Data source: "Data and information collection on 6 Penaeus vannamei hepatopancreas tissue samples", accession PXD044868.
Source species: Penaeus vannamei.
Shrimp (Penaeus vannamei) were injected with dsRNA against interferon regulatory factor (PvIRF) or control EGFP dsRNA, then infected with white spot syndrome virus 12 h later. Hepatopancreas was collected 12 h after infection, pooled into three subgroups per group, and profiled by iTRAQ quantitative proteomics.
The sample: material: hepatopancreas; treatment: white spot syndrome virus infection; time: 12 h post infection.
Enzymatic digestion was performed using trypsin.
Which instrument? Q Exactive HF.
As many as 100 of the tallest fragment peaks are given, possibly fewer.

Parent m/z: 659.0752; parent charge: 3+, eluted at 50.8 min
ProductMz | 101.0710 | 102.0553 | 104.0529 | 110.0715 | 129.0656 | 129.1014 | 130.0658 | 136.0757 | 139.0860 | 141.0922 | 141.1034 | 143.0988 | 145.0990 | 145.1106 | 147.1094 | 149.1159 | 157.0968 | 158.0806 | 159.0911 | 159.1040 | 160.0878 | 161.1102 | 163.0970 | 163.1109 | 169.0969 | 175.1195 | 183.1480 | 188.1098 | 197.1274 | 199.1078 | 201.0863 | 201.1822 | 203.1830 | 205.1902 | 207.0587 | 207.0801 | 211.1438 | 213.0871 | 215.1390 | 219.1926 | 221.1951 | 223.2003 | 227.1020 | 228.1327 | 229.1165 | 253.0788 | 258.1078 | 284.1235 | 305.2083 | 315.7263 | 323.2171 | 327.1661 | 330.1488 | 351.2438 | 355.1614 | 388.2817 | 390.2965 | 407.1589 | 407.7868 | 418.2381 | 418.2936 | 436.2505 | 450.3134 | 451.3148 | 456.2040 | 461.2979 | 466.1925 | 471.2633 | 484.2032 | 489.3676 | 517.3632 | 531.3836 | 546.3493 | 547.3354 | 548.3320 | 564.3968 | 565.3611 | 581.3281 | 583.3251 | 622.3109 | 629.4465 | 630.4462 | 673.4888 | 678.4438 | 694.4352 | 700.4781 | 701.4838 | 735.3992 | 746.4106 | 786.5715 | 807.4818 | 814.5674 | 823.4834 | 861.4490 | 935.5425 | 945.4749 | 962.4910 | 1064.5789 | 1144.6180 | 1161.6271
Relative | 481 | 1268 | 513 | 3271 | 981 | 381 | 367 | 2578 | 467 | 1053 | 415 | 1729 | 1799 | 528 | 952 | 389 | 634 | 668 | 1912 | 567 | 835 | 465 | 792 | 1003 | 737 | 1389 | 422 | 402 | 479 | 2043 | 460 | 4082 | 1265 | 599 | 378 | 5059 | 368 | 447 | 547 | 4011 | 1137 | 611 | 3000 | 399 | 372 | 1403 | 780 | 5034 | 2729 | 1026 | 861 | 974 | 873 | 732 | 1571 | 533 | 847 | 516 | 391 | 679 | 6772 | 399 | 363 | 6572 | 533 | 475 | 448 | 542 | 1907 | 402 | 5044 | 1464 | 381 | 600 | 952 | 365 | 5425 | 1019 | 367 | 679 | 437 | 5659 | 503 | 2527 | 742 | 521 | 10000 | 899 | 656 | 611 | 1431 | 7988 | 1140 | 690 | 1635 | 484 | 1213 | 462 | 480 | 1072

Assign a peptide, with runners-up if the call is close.
(itraq8)-LVLALPEGAELNK(itraq8)
Estimated probability: 99%

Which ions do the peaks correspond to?
451.3148 = y1; 565.3611 = y2; 678.4438 = y3; 807.4818 = y4; 935.5425 = y6; 1064.5789 = y7; 1161.6271 = y8; 581.3281 = y8^2; 418.2936 = b1; 517.3632 = b2; 630.4462 = b3; 701.4838 = b4; 814.5674 = b5; 548.3320 = y2-NH3; 1144.6180 = y8-NH3; 390.2965 = a1; 489.3676 = a2; 673.4888 = a4; 786.5715 = a5; 101.0710 = internal-GA-CO; 129.0656 = internal-GA; 183.1480 = internal-LP-CO; 199.1078 = internal-PE-CO; 201.0863 = internal-AE; 211.1438 = internal-LP; 227.1020 = internal-PE; 228.1327 = internal-LN; 258.1078 = internal-EGA; 284.1235 = internal-PEG; 355.1614 = internal-PEGA; 484.2032 = internal-PEGAE; 102.0553 = imm E

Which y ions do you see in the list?
y1, y2, y3, y4, y6, y7 and y8.

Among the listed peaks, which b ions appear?
b1, b2, b3, b4 and b5.